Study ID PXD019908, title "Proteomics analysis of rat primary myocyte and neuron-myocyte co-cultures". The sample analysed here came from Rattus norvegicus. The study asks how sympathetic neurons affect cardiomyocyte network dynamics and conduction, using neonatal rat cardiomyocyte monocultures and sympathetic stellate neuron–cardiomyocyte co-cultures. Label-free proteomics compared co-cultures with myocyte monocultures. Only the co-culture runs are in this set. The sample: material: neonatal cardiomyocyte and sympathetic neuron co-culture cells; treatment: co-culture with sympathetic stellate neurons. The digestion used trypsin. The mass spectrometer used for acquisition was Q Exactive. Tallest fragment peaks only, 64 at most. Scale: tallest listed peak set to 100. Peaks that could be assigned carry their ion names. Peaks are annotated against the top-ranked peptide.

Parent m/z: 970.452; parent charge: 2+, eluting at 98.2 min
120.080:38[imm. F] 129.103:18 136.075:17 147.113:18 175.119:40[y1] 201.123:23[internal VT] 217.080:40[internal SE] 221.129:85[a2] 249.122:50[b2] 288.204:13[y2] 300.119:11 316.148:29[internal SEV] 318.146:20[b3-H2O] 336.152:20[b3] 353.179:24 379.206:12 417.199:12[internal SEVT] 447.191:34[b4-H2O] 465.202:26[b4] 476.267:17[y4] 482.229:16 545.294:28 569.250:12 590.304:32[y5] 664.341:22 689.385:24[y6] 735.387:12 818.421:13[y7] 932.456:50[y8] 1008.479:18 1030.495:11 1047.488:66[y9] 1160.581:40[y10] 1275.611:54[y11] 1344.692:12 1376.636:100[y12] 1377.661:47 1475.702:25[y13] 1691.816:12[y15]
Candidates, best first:
1. TFSEVTDLDNEVNGMLR | 99%
Molecular formula: C81H130N22O31S
Explained intensity: 76%
Species: Rattus norvegicus